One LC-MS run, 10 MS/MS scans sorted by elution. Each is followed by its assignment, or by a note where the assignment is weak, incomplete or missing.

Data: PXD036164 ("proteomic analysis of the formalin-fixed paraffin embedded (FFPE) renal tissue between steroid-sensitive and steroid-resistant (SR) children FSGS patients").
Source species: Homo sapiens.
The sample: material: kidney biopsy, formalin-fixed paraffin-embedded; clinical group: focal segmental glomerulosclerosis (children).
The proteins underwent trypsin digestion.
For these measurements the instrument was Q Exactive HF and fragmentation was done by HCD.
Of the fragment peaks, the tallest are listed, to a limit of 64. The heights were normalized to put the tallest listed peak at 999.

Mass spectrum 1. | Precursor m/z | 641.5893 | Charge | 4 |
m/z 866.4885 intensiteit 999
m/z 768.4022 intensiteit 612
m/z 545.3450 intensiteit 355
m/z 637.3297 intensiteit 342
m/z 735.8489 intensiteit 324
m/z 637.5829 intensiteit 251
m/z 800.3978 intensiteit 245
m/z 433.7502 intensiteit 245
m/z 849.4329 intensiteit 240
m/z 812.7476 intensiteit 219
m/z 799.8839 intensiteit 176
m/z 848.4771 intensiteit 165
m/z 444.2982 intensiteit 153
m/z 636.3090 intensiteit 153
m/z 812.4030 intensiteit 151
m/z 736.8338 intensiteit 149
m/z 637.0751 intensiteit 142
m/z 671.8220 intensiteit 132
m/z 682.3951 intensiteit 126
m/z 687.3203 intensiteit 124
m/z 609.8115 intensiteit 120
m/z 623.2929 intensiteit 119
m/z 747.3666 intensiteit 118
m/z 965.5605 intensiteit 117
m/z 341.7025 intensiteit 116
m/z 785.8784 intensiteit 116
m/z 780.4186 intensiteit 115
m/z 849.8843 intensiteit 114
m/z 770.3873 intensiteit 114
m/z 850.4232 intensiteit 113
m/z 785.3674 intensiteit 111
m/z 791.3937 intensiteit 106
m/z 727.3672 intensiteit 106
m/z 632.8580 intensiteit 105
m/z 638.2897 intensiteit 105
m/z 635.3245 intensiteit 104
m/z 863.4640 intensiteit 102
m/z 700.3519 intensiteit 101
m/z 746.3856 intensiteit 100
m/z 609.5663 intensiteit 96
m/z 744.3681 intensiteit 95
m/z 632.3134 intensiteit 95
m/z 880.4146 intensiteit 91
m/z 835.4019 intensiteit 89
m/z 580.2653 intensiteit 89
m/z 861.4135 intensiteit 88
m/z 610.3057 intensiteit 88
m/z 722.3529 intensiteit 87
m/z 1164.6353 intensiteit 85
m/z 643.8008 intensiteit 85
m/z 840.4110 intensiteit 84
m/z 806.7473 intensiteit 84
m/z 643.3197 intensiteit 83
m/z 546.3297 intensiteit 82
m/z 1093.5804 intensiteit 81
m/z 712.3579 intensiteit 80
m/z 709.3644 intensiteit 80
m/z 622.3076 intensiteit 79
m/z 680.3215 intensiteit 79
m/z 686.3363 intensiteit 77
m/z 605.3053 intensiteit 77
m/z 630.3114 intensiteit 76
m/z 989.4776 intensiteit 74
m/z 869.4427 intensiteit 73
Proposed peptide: unidentified
Neutral mass: 2562.328 Da

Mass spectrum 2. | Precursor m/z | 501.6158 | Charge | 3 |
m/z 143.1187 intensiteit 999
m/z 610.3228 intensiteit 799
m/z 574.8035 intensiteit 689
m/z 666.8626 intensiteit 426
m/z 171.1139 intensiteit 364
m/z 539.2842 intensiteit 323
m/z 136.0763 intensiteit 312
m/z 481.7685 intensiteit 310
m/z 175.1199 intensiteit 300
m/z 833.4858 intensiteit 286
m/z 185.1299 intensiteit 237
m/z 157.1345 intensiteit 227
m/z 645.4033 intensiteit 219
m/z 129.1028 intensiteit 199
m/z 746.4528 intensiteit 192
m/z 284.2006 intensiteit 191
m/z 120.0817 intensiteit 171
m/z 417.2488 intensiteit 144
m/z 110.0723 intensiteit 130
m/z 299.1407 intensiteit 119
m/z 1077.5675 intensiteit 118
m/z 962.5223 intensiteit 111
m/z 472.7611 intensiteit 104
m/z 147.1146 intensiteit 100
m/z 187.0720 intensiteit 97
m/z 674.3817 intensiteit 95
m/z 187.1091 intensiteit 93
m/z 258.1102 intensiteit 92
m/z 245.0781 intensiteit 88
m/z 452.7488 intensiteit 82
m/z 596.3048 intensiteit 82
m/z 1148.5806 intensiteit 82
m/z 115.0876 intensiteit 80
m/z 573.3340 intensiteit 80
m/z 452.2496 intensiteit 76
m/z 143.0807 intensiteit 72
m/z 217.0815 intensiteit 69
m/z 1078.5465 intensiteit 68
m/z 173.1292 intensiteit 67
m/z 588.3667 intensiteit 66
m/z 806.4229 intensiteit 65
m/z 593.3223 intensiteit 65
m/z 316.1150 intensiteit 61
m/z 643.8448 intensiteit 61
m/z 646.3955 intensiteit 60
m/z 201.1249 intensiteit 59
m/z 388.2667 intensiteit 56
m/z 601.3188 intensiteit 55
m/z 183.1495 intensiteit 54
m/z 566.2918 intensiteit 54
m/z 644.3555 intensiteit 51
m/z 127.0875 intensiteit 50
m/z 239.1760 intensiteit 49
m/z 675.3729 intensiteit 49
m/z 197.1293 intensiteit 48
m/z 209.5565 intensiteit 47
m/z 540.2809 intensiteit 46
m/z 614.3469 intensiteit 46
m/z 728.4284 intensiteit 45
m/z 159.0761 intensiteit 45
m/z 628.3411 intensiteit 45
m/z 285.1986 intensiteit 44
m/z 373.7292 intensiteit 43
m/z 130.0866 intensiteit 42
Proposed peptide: GILAADESTGSIAK(+14.02)R
ID confidence: 85%
Other possibilities: something unlisted (15%)
Molecular formula: C63H111N19O23
Bond coverage: 10 of 14
Neutral mass: 1501.826 Da
What each peak is: 115.0876 internal-AA-CO, 143.0807 internal-AA, 143.1187 a2, 157.1345 internal-LA-CO, 159.0761 internal-TG, 171.1139 b2, 173.1292 internal-SI-CO, 175.1199 y1, 185.1299 internal-LA, 187.0720 internal-AD, 201.1249 internal-SI, 217.0815 internal-ES, 245.0781 internal-DE, 258.1102 internal-AAD, 284.2006 b3, 316.1150 internal-ADE, 373.7292 y7++, 388.2667 y3, 417.2488 y8++, 472.7611 y9-H2O++, 481.7685 y9++, 539.2842 y10++, 566.2918 y11-NH3++, 574.8035 y11++, 601.3188 y12-H2O++, 610.3228 y12++, 645.4033 y6, 666.8626 y13++, 728.4284 y7-H2O, 746.4528 y7, 833.4858 y8, 962.5223 y9, 1077.5675 y10, 1148.5806 y11

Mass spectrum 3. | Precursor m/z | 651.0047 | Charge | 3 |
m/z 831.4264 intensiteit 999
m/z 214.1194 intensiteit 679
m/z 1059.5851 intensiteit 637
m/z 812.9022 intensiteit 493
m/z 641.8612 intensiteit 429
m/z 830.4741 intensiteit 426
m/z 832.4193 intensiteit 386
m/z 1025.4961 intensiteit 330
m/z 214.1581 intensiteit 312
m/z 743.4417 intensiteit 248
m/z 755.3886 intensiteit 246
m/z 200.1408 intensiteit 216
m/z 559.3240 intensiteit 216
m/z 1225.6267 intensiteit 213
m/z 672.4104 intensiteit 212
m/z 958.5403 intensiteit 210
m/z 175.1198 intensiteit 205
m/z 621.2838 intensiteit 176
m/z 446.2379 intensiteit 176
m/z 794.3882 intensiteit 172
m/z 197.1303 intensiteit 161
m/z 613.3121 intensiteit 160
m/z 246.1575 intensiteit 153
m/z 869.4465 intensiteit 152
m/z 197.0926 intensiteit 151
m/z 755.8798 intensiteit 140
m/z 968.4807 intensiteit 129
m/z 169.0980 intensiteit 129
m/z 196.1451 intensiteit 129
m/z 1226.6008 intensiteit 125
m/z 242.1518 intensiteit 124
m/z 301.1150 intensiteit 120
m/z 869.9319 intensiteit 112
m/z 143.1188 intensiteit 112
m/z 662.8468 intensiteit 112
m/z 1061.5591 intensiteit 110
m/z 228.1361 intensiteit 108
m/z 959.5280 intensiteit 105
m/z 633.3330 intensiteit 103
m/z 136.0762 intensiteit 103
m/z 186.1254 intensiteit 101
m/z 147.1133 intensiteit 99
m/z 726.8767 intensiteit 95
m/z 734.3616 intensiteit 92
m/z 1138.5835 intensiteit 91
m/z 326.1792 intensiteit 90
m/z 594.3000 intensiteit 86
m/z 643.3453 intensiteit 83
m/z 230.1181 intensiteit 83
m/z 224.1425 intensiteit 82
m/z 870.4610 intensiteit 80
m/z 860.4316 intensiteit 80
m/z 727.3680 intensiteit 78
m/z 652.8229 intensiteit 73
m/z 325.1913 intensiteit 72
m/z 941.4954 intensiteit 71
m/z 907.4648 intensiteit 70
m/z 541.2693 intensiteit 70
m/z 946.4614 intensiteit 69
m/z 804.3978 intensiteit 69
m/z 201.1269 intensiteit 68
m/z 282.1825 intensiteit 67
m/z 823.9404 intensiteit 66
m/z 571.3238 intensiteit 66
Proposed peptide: VNINGGAVS(+27.99)LGHPIGM(+15.99)SGAR
ID confidence: 30%
Other possibilities: VNINGGAVS(+27.99)LGHP(+15.99)IGMSGAR (5%); something unlisted (65%)
The peaks do not settle the modification site.
Neutral mass: 1949.992 Da
What each peak is, taking the likeliest candidate: 175.1198 y1, 186.1254 a2, 197.0926 b2-NH3, 214.1194 b2, 228.1361 internal-GAV, 246.1575 y2, 727.3680 y15++, 755.8798 y16++, 812.9022 y17++, 860.4316 y18-H2O++, 869.4465 y18++, 1226.6008 y12

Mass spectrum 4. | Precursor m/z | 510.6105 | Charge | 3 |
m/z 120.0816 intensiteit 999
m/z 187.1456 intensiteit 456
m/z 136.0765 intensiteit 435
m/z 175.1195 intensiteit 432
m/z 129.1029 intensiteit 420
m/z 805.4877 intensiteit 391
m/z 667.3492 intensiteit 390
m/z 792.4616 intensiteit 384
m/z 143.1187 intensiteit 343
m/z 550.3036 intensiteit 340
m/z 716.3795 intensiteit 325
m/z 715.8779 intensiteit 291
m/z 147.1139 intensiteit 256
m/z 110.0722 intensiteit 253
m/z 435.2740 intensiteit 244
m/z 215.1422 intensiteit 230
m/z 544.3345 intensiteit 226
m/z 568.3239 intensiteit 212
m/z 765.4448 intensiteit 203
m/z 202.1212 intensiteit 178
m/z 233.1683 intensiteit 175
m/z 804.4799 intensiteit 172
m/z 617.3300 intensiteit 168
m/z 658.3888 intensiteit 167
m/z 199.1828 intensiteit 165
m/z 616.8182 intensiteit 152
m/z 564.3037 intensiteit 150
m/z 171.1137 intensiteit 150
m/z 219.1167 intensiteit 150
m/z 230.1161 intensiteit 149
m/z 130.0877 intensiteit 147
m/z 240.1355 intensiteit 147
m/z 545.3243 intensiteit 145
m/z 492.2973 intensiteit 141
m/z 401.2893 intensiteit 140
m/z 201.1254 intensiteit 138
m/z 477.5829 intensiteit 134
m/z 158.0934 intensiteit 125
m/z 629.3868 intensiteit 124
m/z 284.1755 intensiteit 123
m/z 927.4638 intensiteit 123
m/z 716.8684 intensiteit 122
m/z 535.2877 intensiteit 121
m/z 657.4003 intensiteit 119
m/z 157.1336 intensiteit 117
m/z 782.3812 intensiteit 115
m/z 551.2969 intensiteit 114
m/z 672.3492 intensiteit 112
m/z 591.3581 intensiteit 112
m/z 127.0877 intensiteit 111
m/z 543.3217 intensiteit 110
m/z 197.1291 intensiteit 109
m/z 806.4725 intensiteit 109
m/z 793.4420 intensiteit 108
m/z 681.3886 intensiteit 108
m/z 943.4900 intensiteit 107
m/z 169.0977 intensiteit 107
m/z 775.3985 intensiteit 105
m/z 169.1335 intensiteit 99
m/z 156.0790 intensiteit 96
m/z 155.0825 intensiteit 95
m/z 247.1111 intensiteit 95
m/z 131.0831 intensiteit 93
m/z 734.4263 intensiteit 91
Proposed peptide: VPTYK(+14.02)DYVDLFR
ID confidence: 90%
Molecular formula: C73H108N16O20
Bond coverage: 8 of 11
Neutral mass: 1528.810 Da
What each peak is: 120.0816 immonium F, 136.0765 immonium Y, 158.0934 y1-NH3, 169.1335 a2, 175.1195 y1, 197.1291 b2, 435.2740 y3, 477.5829 y11+++, 535.2877 y8++, 550.3036 y4, 616.8182 y9++, 667.3492 y10++, 715.8779 y11++, 716.3795 y11++ M+1, 782.3812 internal-PTYK(+14.02)DY, 927.4638 y7

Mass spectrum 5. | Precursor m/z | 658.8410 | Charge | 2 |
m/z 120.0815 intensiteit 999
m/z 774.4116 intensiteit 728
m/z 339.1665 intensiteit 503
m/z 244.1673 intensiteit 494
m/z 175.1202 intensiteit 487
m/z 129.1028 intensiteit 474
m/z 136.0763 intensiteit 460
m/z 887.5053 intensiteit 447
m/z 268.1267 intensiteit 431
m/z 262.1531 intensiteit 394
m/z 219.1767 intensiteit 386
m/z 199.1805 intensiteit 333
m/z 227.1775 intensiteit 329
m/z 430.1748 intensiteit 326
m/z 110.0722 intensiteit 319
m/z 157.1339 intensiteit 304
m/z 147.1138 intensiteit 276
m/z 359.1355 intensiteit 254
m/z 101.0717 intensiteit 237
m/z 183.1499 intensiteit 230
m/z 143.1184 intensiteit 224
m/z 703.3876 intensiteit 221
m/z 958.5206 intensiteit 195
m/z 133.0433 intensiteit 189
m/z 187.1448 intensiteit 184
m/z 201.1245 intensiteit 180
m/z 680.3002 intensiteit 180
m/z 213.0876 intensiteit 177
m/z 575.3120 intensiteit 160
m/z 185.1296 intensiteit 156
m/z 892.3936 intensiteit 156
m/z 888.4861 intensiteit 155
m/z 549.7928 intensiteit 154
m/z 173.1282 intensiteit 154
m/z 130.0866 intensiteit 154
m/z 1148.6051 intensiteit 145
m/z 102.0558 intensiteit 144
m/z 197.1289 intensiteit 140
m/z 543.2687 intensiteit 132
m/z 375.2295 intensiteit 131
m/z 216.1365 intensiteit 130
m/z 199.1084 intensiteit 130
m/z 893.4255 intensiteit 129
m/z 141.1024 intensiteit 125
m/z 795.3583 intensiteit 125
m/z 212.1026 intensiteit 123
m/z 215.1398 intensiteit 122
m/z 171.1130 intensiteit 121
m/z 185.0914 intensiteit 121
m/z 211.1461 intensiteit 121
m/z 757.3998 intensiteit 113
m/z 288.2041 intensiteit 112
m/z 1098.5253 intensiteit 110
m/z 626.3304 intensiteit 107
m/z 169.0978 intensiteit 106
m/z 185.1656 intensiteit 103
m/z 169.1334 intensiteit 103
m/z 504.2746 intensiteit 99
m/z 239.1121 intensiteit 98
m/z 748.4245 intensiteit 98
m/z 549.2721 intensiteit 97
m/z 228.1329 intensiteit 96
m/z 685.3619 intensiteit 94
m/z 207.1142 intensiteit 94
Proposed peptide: (+27.99)-GLC(+57.02)AIAQAESLR
ID confidence: 85%
Other possibilities: something unlisted (15%)
Molecular formula: C54H93N17O19S
Bond coverage: 9 of 11
Neutral mass: 1315.667 Da
What each peak is: 101.0717 immonium Q, 102.0558 immonium E, 133.0433 immonium C(cam), 171.1130 a2, 175.1202 y1, 199.1084 b2, 288.2041 y2, 359.1355 b3, 375.2295 y3, 430.1748 b4, 504.2746 y4, 543.2687 b5, 575.3120 y5, 685.3619 y6-H2O, 774.4116 y7, 887.5053 y8, 958.5206 y9

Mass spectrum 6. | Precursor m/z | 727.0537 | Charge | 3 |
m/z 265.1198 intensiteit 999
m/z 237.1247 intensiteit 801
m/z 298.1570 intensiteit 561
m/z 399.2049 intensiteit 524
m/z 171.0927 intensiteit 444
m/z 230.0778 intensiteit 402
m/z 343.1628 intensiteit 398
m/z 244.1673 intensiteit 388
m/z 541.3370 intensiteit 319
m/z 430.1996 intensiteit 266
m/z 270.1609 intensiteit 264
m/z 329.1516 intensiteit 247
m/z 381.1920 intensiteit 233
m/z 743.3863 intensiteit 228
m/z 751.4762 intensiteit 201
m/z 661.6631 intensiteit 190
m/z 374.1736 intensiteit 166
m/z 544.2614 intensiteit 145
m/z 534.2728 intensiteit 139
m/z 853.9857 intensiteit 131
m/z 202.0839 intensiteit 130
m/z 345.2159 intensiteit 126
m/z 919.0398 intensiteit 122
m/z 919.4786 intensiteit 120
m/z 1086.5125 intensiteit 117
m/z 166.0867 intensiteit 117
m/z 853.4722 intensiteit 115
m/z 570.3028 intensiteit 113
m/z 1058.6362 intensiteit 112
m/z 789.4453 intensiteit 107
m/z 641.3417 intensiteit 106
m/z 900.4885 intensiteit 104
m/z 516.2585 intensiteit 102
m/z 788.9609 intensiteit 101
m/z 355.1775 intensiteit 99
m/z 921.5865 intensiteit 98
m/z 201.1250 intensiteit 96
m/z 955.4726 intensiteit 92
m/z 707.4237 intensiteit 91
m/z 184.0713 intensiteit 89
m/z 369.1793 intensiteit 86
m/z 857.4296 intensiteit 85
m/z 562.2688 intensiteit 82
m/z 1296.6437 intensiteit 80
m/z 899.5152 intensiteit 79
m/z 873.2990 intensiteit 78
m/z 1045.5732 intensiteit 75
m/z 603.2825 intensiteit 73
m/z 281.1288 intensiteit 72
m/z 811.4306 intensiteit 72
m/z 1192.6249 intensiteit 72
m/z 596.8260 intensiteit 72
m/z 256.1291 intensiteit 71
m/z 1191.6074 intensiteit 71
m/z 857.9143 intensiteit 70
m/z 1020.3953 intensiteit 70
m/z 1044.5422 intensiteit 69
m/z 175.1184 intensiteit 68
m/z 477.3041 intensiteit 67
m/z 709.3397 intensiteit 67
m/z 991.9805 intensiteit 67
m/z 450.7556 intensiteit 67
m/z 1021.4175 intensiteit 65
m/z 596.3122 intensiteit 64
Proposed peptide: NDLMEYAK(+27.99)QHGIPIPVTPK
ID confidence: 90%
Molecular formula: C98H155N25O29S
Bond coverage: 11 of 18
Neutral mass: 2178.139 Da
What each peak is: 202.0839 a2, 230.0778 b2, 244.1673 y2, 343.1628 b3, 345.2159 y3, 541.3370 y5, 707.4237 y13++, 751.4762 y7, 788.9609 y14++, 853.4722 y15++, 921.5865 y9, 1058.6362 y10

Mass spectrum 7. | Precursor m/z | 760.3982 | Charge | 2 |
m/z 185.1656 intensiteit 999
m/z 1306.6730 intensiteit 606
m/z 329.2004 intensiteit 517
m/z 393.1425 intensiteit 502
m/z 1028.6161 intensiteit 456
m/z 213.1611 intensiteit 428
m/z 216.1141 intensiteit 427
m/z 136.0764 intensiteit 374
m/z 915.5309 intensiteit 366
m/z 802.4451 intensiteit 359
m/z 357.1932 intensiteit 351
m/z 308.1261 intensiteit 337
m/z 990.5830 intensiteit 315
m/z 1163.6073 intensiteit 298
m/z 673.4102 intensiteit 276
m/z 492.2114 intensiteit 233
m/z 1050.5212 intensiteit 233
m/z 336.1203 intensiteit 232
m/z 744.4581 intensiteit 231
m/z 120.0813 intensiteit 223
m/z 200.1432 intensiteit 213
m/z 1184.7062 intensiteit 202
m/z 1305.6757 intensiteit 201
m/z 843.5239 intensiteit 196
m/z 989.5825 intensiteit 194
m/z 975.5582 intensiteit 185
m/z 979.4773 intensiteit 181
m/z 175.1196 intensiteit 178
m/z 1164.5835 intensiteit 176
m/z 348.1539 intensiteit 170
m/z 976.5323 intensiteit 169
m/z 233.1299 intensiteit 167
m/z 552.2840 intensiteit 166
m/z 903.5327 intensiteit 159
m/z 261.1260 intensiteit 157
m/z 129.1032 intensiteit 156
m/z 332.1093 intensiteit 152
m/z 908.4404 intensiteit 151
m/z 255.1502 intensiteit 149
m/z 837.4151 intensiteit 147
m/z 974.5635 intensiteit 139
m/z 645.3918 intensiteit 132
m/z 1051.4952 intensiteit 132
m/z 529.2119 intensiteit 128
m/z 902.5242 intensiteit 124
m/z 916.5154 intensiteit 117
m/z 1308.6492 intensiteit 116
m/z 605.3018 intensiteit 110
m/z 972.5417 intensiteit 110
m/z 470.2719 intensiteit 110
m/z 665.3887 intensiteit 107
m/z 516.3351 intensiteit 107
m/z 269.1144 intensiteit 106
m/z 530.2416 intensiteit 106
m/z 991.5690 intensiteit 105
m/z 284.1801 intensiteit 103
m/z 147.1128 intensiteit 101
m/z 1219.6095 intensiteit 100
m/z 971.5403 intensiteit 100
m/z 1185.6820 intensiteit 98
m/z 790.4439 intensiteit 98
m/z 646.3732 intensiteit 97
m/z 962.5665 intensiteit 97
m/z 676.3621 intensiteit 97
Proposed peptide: (+57.02)-WLLAAAGVEFEEK
ID confidence: 70%
Other possibilities: something unlisted (30%)
Neutral mass: 1518.782 Da
What each peak is: 120.0813 immonium F, 129.1032 y1-H2O, 147.1128 y1, 216.1141 a1, 329.2004 a2, 357.1932 b2, 470.2719 b3, 665.3887 b6-H2O, 837.4151 y7, 908.4404 y8, 979.4773 y9, 1050.5212 y10, 1163.6073 y11

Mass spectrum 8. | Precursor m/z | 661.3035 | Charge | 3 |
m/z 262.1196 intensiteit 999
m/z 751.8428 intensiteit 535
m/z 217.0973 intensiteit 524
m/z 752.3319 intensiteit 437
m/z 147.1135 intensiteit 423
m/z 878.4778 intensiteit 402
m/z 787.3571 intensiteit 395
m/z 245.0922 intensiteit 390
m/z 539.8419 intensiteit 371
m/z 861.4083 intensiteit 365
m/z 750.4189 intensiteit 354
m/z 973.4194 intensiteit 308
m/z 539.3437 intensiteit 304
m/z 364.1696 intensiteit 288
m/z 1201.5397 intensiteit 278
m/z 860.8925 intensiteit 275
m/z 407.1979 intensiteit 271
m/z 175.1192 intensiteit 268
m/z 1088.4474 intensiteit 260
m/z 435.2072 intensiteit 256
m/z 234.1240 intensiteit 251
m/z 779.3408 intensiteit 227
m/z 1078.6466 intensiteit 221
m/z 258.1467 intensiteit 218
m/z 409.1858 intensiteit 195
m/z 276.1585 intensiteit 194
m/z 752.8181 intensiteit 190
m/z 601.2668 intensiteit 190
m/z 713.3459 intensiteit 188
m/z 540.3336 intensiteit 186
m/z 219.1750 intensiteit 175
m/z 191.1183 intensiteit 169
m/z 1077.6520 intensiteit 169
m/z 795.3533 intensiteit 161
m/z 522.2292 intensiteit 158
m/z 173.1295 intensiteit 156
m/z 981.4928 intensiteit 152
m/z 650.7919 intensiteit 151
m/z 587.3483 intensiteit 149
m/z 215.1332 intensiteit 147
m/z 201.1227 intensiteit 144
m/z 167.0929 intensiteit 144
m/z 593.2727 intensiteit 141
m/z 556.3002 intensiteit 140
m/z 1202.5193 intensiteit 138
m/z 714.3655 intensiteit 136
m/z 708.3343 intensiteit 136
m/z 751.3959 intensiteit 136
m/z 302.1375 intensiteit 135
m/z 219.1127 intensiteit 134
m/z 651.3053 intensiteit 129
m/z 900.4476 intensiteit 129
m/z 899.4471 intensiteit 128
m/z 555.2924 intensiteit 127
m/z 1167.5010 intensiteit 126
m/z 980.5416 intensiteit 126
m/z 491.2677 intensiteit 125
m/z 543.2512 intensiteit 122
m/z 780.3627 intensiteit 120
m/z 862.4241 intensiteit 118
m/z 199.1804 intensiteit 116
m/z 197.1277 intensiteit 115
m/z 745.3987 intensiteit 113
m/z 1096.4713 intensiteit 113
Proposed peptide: FNFASDVLDH(+57.02)WADMEK
ID confidence: 75%
Other possibilities: something unlisted (25%)
Neutral mass: 1980.889 Da
What each peak is: 147.1135 y1, 191.1183 internal-FA-CO, 219.1127 internal-FA, 234.1240 a2, 245.0922 b2-NH3, 258.1467 y2-H2O, 262.1196 b2, 276.1585 y2, 302.1375 internal-SDV, 407.1979 y3, 409.1858 b3, 522.2292 y4, 593.2727 b10-H2O++, 601.2668 y9++, 650.7919 y10++, 751.8428 y12++, 779.3408 y6, 787.3571 y13++, 860.8925 y14++, 973.4194 y7, 1088.4474 y8, 1201.5397 y9

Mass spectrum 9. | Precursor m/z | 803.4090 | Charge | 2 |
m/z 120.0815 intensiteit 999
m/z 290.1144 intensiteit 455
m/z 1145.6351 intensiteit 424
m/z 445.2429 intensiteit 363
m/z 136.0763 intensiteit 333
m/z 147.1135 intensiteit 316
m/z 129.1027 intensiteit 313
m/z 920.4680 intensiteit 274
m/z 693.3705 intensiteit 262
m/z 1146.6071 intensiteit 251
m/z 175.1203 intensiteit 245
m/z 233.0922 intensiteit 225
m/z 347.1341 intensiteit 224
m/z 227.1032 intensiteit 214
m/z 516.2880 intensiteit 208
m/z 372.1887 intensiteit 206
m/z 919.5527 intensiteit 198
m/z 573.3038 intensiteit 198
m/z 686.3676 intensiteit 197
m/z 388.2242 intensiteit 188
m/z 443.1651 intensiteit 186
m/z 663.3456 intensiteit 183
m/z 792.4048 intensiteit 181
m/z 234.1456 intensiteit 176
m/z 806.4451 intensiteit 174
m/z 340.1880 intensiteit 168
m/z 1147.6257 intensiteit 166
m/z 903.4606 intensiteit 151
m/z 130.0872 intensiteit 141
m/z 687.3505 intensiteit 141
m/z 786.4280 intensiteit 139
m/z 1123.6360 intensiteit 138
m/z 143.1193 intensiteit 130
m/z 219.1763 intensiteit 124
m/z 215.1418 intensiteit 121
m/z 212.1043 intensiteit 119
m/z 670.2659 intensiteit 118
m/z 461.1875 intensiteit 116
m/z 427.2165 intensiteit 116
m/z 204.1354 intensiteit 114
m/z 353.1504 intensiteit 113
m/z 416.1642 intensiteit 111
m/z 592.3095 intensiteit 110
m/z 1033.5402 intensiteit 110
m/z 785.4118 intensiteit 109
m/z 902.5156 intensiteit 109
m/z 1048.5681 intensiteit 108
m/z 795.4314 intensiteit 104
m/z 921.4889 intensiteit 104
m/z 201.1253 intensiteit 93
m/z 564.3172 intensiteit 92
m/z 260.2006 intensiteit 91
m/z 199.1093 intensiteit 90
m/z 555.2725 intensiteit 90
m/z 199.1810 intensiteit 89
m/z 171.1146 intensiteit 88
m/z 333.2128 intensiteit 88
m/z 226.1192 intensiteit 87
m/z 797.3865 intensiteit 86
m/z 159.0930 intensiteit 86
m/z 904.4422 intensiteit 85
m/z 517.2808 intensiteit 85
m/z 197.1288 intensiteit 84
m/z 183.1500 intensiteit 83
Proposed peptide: (+27.99)-FGGGNPELLTQMVSK
ID confidence: 85%
Other possibilities: something unlisted (15%)
Molecular formula: C70H112N18O23S
Bond coverage: 11 of 14
Neutral mass: 1604.803 Da
What each peak is: 120.0815 immonium F, 129.1027 y1-H2O, 130.0872 y1-NH3, 147.1135 y1, 233.0922 b2, 234.1456 y2, 290.1144 b3, 333.2128 y3, 340.1880 internal-PEL, 347.1341 b4, 443.1651 b5-H2O, 564.3172 y10-H2O++, 592.3095 y5, 687.3505 y13++, 693.3705 y6, 806.4451 y7, 902.5156 y8-NH3, 1048.5681 y9, 1145.6351 y10

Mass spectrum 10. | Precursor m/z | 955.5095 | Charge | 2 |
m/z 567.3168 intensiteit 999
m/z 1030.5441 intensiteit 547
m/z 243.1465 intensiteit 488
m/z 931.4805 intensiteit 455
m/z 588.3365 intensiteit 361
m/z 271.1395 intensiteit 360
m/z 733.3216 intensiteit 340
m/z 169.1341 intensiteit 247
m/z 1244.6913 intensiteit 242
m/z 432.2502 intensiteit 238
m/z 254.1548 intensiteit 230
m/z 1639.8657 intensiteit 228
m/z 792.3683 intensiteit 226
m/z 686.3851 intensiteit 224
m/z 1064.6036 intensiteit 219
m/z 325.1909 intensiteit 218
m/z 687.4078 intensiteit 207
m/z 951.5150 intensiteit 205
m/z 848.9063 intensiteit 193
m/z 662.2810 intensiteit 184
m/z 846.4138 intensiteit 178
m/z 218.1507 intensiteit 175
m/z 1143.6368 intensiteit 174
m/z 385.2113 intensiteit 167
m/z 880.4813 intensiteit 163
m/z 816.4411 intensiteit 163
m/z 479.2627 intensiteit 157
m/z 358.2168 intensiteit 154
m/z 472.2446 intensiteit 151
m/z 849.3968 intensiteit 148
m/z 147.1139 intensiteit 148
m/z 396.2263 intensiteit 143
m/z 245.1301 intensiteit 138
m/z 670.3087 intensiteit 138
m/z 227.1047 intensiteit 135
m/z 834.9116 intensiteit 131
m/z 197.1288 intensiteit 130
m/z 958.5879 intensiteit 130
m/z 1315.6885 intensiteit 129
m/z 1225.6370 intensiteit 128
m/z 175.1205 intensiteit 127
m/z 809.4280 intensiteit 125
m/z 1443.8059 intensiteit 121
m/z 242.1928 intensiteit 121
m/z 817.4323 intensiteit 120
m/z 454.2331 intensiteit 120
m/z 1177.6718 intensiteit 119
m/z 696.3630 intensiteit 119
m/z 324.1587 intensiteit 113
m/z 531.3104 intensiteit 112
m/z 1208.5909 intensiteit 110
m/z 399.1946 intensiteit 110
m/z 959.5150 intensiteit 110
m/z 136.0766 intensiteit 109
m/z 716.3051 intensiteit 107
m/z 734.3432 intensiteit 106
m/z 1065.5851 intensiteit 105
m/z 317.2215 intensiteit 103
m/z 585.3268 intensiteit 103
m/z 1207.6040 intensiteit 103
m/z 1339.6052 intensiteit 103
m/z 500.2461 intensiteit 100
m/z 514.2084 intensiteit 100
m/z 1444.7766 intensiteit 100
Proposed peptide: (+57.02)-NVFDEAILAALEPPEPK
ID confidence: 70%
Other possibilities: something unlisted (30%)
Neutral mass: 1909.004 Da
What each peak is: 147.1139 y1, 243.1465 a2, 271.1395 b2, 324.1587 internal-EPP, 385.2113 internal-AALE, 567.3168 y5, 662.2810 b5, 696.3630 y6, 733.3216 b6, 809.4280 y7, 846.4138 b7, 880.4813 y8, 951.5150 y9, 1064.6036 y10, 1177.6718 y11, 1639.8657 y15